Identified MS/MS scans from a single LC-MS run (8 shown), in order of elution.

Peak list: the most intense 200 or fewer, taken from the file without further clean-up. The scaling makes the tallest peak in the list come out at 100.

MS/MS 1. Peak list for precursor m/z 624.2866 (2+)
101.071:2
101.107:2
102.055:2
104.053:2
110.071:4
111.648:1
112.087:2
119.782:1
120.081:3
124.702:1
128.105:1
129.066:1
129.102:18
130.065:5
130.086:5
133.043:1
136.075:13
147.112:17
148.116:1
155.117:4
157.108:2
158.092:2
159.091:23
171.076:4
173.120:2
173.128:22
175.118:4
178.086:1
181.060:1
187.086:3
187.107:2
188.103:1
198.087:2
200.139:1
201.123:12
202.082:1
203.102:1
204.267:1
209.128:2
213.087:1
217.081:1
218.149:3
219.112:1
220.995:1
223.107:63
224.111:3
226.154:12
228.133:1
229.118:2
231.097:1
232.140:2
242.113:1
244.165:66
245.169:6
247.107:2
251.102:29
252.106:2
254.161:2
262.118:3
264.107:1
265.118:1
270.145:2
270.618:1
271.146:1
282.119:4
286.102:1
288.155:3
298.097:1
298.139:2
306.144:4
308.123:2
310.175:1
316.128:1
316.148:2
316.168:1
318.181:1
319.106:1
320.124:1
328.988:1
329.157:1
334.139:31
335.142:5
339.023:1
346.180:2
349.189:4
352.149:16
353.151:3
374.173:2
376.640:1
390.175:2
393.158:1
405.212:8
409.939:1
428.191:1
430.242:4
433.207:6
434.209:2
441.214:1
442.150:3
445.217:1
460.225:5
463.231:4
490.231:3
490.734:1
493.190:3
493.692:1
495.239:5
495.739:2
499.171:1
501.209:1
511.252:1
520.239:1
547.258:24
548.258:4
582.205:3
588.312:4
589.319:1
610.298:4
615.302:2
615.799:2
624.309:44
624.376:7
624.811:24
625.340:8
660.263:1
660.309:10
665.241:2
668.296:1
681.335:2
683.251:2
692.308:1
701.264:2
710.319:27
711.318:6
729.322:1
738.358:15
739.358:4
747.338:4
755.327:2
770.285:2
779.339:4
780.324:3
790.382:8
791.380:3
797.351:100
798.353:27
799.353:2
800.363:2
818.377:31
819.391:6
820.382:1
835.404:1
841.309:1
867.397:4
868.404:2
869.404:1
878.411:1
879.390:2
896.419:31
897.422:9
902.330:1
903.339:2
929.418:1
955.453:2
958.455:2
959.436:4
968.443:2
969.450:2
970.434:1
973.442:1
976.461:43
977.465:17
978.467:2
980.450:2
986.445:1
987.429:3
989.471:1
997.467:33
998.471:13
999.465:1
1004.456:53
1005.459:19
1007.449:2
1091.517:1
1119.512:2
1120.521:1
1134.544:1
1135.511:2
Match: SYTVSYSNNGR (prob. 99%)
Modified residues: none; Intensity explained: 45%; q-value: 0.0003; Source protein: Uncharacterized protein LOC116297801 (LOC116297801, A0A6P8I9V9); Order taken from the database: S1-Y2
What each peak is:
immonium R-NH3	112.09
immonium Y	136.08
y1-H2O	157.11
y1-NH3	158.09
int. TV-CO	173.13
y1	175.12
int. VS	187.11
int. TV	201.12
int. SN	202.08
a2	223.11
a2 13C	224.11
y2	232.14
int. YT-H2O	247.11
b2	251.10
b2 13C	252.11
int. YT	265.12
int. TVS-H2O	270.15
int. TVS	288.16
y3-NH3	329.16
b3-H2O	334.14
b3-H2O 13C	335.14
y3	346.18
b3	352.15
b3 13C	353.15
y7-H2O 2+	390.18
b4-H2O	433.21
b4-H2O 13C	434.21
y4	460.23
y9-H2O 2+	490.23
y9-H2O 2+ 13C	490.73
b5-H2O	520.24
y5	547.26
y5 13C	548.26
y6-H2O	692.31
y6	710.32
y6 13C	711.32
y7-H2O	779.34
y7-NH3	780.32
y7	797.35
y7 13C	798.35
y7 13C2	799.35
y7 13C3	800.36
y8-H2O	878.41
y8-NH3	879.39
y8	896.42
y8 13C	897.42
y9	997.47
y9 13C	998.47
Probable second peptide in the scan: GSHC(+57.02)GTTSNTEGAFNMAK (3+, m/z 623.93): y1 147.11, y2 218.15, b3 282.12, y3 349.19, b4 442.15, y4 463.23, b5 499.17, y5 610.30, y6 681.34, b7 701.26, y7 738.36, y8 867.40, y9 968.44

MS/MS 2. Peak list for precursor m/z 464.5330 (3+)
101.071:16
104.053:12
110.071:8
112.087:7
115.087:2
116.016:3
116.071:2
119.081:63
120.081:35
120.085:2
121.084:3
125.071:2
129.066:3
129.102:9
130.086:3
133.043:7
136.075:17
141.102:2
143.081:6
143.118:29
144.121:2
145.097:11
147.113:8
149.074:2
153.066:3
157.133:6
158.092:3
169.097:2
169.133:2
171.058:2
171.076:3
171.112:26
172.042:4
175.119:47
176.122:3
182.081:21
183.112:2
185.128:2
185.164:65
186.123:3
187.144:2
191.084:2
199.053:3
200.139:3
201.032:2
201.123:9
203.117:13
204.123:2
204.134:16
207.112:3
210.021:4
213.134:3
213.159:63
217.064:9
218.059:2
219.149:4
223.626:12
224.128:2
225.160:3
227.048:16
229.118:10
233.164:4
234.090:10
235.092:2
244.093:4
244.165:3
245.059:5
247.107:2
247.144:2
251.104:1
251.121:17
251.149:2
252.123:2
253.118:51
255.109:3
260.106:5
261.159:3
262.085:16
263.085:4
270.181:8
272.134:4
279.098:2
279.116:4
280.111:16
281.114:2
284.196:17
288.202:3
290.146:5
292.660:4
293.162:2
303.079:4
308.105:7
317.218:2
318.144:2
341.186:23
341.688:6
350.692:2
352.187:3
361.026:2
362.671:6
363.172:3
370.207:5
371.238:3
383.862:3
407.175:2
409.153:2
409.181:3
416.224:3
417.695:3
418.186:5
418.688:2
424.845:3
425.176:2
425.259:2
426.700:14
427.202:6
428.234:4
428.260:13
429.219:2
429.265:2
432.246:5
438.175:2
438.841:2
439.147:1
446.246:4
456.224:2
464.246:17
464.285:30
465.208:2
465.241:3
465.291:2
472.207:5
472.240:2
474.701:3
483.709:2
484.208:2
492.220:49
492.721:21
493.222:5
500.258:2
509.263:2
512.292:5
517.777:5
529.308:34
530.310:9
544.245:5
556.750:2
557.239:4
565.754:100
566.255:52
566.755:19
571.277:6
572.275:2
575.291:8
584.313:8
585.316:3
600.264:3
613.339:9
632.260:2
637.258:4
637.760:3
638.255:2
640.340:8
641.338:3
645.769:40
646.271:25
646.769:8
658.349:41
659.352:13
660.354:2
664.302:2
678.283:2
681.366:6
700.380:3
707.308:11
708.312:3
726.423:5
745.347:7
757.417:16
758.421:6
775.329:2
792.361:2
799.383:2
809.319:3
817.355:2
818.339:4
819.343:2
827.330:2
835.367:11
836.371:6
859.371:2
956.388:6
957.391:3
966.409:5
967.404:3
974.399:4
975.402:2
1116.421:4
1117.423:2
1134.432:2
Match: TC(+57.02)FMQYDRDR (prob. 99%)
Modified residues: carbamidomethylation on C2; Intensity explained: 38%; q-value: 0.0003; Source protein: Sorcin-like isoform X1 (LOC116305206, A0A6P8IVC6); Order taken from the database: Y6-D7
What each peak is:
immonium Q	101.07
immonium M	104.05
immonium R-NH3	112.09
immonium F	120.08
immonium F 13C	121.08
immonium C(cam)	133.04
immonium Y	136.08
y1-NH3	158.09
y1	175.12
y1 13C	176.12
y3 2+	223.63
y3 2+ 13C	224.13
a2	234.09
a2 13C	235.09
b2	262.09
y2-H2O	272.13
y2	290.15
y5 2+	362.67
y5 2+ 13C	363.17
int. FMQ	407.18
b3	409.15
y6-H2O 2+	417.70
y6-NH3 2+	418.19
y6-NH3 2+ 13C	418.69
y6 2+	426.70
y6 2+ 13C	427.20
y3-H2O	428.23
y3-NH3	429.22
int. C(+57.02)FM	439.15
y3	446.25
y7-NH3 2+	483.71
y7-NH3 2+ 13C	484.21
y7 2+	492.22
y7 2+ 13C	492.72
y7 2+ 13C2	493.22
y4-NH3	544.25
y8-H2O 2+	556.75
y8-NH3 2+	557.24
y8 2+	565.75
y8 2+ 13C	566.26
y8 2+ 13C2	566.76
y9-NH3 2+	637.26
y9-NH3 2+ 13C	637.76
y9 2+	645.77
y9 2+ 13C	646.27
y9 2+ 13C2	646.77
y5-NH3	707.31
y5-NH3 13C	708.31
y6-NH3	835.37
y6-NH3 13C	836.37
y7-NH3	966.41
y7-NH3 13C	967.40

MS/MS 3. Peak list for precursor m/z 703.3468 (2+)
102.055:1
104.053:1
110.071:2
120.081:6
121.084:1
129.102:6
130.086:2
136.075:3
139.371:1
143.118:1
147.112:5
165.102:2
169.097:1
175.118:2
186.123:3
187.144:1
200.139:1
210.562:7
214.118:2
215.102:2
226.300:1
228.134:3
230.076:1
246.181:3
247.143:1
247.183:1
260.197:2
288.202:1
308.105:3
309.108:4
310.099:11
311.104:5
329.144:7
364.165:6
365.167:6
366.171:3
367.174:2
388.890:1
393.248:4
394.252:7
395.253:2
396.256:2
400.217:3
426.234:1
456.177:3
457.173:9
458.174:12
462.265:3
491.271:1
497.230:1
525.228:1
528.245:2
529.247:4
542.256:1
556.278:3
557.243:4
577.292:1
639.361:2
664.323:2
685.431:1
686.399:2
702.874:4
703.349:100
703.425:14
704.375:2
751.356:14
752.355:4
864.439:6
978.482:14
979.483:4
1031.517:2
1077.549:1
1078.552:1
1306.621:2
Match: VDNVNISSDSSLR (prob. 99%)
Modified residues: none; Intensity explained: 48%; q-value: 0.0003; Source protein: Uncharacterized protein LOC116302859 isoform X1 (LOC116302859, A0A6P8IP14); Order taken from the database: none
What each peak is:
y1	175.12
b2	215.10
y2	288.20
b3	329.14
y4	462.27
b5-NH3	525.23
b5	542.26
y5	577.29
y6	664.32
prec 2+	703.35
y7	751.36
y7 13C	752.36
y8	864.44
y9	978.48
y9 13C	979.48
y10	1077.55
y10 13C	1078.55
y12	1306.62

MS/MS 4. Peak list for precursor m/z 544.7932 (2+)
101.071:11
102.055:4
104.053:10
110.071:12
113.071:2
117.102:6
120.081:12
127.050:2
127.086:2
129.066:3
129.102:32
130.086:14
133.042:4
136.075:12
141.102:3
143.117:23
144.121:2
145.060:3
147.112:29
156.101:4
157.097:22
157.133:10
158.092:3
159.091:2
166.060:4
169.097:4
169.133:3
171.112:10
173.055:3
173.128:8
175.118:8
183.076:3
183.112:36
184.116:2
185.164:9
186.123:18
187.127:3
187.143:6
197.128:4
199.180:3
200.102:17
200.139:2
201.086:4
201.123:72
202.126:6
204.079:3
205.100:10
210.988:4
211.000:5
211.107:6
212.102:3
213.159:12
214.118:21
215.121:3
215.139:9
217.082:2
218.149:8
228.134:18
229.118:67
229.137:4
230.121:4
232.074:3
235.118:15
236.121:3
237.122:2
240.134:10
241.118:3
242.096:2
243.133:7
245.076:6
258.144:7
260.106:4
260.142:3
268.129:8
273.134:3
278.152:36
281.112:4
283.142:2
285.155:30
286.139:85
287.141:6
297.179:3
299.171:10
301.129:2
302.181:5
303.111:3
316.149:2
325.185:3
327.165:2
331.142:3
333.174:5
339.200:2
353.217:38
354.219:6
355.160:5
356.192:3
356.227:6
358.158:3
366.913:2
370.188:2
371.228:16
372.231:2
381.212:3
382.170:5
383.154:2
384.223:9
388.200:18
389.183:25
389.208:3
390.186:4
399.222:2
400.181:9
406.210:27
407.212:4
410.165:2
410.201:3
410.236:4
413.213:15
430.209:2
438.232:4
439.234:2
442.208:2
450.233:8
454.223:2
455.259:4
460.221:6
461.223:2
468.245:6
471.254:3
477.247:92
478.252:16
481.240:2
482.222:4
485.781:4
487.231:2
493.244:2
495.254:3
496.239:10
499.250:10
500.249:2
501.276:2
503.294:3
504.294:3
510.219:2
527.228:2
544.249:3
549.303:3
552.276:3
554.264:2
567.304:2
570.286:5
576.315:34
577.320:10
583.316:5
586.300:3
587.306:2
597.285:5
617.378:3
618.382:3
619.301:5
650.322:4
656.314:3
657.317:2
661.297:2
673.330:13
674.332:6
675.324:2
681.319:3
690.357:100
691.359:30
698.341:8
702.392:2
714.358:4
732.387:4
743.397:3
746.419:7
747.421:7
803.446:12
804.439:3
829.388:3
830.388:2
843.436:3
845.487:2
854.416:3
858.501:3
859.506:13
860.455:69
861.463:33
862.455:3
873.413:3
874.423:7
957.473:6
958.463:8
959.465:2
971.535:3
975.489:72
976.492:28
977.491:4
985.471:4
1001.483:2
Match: LDGLNVAQMK (prob. 99%)
Modified residues: none; Intensity explained: 66%; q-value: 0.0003; Source protein: Endoplasmin-like (LOC116304863, A0A6P8IX34); Order taken from the database: none
What each peak is:
immonium Q	101.07
immonium M	104.05
y1-H2O	129.10
y1-NH3	130.09
int. GL-CO	143.12
int. GL-CO 13C	144.12
int. DG-CO	145.06
y1	147.11
int. GL	171.11
int. DG	173.06
int. NV-CO	186.12
int. NV-CO 13C	187.13
int. AQ	200.10
int. LN-CO	200.14
a2	201.12
a2 13C	202.13
b2-H2O	211.11
int. NV	214.12
int. NV 13C	215.12
int. LN	228.13
b2	229.12
int. LN 13C	229.14
b2 13C	230.12
a3	258.14
int. QM	260.11
y2-H2O	260.14
b3-H2O	268.13
y2	278.15
int. GLN	285.16
b3	286.14
b3 13C	287.14
int. VAQ	299.17
int. AQM	331.14
a4	371.23
a4 13C	372.23
b4-H2O	381.21
int. GLNV	384.22
y3-H2O	388.20
y3-NH3	389.18
y3-H2O 13C	389.21
y3-NH3 13C	390.19
b4	399.22
int. DGLN	400.18
y3	406.21
y3 13C	407.21
int. NVAQ	413.21
int. VAQM	430.21
y4-NH3	460.22
y4-NH3 13C	461.22
y4	477.25
y4 13C	478.25
b5-H2O	495.25
b5-NH3	496.24
y5	576.32
y5 13C	577.32
y6-NH3	673.33
y6-NH3 13C	674.33
y6	690.36
y6 13C	691.36
y7	803.45
y8-NH3	843.44
y8	860.46
y8 13C	861.46
y9-H2O	957.47
y9-NH3	958.46
y9-NH3 13C	959.47
y9	975.49
y9 13C	976.49
y9 13C2	977.49

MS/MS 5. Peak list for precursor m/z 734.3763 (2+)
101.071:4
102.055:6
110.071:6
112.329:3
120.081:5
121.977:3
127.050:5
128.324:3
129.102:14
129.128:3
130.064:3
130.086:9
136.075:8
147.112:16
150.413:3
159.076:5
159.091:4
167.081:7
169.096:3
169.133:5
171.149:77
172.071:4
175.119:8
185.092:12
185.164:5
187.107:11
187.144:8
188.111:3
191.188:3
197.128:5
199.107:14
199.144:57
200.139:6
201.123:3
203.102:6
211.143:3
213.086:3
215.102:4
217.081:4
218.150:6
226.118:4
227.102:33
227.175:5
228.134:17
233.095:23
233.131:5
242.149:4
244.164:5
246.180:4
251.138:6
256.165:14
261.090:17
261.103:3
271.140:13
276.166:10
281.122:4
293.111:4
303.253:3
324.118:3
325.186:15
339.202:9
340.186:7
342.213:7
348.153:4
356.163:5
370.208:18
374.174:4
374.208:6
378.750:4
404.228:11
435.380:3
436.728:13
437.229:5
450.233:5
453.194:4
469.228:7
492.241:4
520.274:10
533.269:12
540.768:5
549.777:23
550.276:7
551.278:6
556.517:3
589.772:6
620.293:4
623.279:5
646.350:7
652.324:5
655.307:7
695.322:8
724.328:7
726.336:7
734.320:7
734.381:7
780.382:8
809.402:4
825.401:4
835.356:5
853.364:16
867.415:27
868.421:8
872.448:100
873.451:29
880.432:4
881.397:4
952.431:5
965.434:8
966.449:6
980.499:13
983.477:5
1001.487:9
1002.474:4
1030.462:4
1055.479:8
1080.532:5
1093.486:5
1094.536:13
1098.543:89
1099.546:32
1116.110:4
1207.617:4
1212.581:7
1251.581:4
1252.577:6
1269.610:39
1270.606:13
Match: VVGNPEPEIEWAK (prob. 99%)
Modified residues: none; Intensity explained: 59%; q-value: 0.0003; Source protein: Titin-like isoform X3 (LOC116288075, A0A6P8HDK5); Order taken from the database: P7-E8
What each peak is:
immonium E	102.06
y1-H2O	129.10
y1-NH3	130.09
y1	147.11
immonium W	159.09
a2	171.15
int. GN	172.07
int. PE-CO	199.11
b2	199.14
y2-H2O	200.14
y2-NH3	201.12
y2	218.15
int. PE	227.10
b3	256.17
int. VGN	271.14
int. PEI	340.19
a4	342.21
b4	370.21
y3	404.23
y7 2+	436.73
y7 2+ 13C	437.23
b5-NH3	450.23
int. PEPE	453.19
int. EPEI	469.23
y8-H2O 2+	492.24
y4	533.27
y9-H2O 2+	540.77
y9 2+	549.78
y9 2+ 13C	550.28
y5	646.35
int. PEIEW	655.31
int. PEPEIE	695.32
y7	872.45
y7 13C	873.45
y8-H2O	983.48
y8	1001.49
y9-H2O	1080.53
y9	1098.54
y9 13C	1099.55
y10	1212.58
y11-NH3	1252.58
y11	1269.61
y11 13C	1270.61

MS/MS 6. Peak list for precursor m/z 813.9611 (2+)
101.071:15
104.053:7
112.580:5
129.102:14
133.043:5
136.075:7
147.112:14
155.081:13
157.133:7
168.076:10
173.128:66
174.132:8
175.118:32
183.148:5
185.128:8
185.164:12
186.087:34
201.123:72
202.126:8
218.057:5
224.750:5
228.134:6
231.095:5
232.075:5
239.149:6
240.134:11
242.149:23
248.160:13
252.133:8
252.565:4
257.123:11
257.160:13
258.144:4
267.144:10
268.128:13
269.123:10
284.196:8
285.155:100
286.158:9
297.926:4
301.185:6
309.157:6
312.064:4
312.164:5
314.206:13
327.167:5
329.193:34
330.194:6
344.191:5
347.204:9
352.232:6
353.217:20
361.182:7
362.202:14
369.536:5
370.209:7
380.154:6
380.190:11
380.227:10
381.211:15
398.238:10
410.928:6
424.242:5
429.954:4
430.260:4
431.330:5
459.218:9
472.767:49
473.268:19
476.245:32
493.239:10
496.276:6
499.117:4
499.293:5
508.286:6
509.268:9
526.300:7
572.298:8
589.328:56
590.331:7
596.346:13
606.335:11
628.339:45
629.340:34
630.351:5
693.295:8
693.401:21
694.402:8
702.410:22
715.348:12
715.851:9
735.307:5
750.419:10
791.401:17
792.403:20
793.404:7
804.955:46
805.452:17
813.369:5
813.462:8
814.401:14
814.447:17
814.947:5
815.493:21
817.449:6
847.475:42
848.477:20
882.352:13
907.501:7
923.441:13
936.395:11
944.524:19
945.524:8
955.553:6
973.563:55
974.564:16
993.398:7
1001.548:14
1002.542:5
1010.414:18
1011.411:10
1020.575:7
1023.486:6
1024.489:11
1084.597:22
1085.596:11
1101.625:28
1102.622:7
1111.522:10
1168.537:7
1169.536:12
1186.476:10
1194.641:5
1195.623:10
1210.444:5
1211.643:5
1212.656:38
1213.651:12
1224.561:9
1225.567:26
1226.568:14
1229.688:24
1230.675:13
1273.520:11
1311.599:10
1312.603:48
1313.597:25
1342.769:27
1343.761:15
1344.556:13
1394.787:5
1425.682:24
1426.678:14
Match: QGVIQQGTLILNNTK (prob. 99%)
Modified residues: none; Intensity explained: 37%; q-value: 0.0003; Source protein: FACT complex subunit (LOC116303973, A0A6P8IT75); Order taken from the database: Q1-G2, G7-L9
What each peak is:
a1	101.07
y1-H2O	129.10
y1	147.11
b2-H2O	168.08
b2	186.09
y2	248.16
a3	257.16
b3-H2O	267.14
b3-NH3	268.13
b3	285.16
b3 13C	286.16
y3-H2O	344.19
y3	362.20
int. IQQ	370.21
b4-H2O	380.23
b4-NH3	381.21
b4	398.24
y4-NH3	459.22
y4	476.25
b5-H2O	508.29
b5-NH3	509.27
b5	526.30
y5-NH3	572.30
y5	589.33
y5 13C	590.33
y11-H2O 2+	606.34
y6	702.41
prec-H2O 2+	804.96
prec-H2O 2+ 13C	805.45
b9-H2O	907.50
y9-H2O	955.55
y9	973.56
y9 13C	974.56
b10-H2O	1020.58
y10-NH3	1084.60
y10-NH3 13C	1085.60
y10	1101.63
y10 13C	1102.62
y11-NH3	1212.66
y11-NH3 13C	1213.65
y11	1229.69
y12	1342.77
y12 13C	1343.76

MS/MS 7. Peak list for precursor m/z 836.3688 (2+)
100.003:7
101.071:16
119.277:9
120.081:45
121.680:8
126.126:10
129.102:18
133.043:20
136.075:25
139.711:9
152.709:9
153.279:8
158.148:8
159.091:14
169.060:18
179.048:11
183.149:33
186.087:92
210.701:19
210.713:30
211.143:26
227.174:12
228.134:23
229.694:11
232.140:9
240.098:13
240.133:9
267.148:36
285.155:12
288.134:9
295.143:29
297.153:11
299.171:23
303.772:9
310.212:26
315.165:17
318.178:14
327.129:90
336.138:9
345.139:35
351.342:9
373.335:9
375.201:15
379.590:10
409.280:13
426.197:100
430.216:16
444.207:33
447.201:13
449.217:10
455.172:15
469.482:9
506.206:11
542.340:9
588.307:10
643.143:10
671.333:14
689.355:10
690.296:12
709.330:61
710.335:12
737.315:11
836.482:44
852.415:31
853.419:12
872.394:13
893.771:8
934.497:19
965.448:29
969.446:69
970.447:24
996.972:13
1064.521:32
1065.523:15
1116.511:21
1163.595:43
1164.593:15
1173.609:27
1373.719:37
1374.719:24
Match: FFC(+57.02)TFPYPYMNGK (prob. 99%)
Modified residues: carbamidomethylation on C3; Intensity explained: 25%; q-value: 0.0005; Source protein: leucine--tRNA ligase (LOC116308801, A0A6P8J5Z7); Order taken from the database: P8-Y9, N11-K13
What each peak is:
immonium F	120.08
y1-H2O	129.10
immonium C(cam)	133.04
immonium Y	136.08
a2	267.15
b2	295.14
y3	318.18
y4	449.22
b3	455.17
int. C(+57.02)TFP	506.21
y6	709.33
y6 13C	710.34
y7	872.39
y8	969.45
y8 13C	970.45
y9	1116.51
Probable second peptide in the scan: GQLPIVVFNDDVVEK (2+, m/z 836.45): b2 186.09, b3 299.17, y8 965.45, y9 1064.52, y10 1163.60, y12 1373.72

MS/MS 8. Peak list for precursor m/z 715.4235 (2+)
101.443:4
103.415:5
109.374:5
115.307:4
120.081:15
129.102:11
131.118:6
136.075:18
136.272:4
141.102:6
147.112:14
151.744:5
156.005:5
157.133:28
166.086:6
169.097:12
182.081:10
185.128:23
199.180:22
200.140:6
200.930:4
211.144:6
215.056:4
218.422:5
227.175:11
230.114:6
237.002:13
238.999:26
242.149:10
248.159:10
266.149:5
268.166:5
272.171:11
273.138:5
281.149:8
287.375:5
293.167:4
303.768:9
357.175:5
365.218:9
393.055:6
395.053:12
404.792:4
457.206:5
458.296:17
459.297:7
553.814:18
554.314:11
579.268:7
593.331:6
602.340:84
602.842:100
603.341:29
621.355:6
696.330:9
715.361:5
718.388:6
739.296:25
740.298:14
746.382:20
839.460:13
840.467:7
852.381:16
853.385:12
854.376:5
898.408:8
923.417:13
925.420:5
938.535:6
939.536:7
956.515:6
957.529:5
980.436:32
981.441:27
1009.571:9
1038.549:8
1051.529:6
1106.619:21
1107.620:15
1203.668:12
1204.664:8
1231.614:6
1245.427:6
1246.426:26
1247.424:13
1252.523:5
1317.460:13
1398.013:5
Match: ILPPAVAFYPLTK (prob. 99%)
Modified residues: none; Intensity explained: 47%; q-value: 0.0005; Source protein: Uncharacterized protein LOC116294019 (LOC116294019, A0A6P8HLZ1); Order taken from the database: A7-F8, P10-L11
What each peak is:
immonium F	120.08
y1-H2O	129.10
immonium Y	136.08
y1	147.11
a2	199.18
b2	227.18
int. AVA	242.15
y2	248.16
int. PPA	266.15
int. PAV	268.17
int. PPAV	365.22
y4	458.30
y4 13C	459.30
y10 2+	553.81
y10 2+ 13C	554.31
y11-H2O 2+	593.33
y11 2+	602.34
y11 2+ 13C	602.84
y11 2+ 13C2	603.34
y5	621.36
y7	839.46
y7 13C	840.47
y8	938.54
y8 13C	939.54
y9	1009.57
y10	1106.62
y10 13C	1107.62
y11	1203.67
y11 13C	1204.66

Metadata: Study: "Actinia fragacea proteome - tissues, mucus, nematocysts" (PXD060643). Organism(s): Actinia fragacea. Experimental condition: material: nematocysts; extract: SDT buffer protein extract, trypsin digest. The protein sample was treated with trypsin for digestion. MS instrument: Q Exactive HF.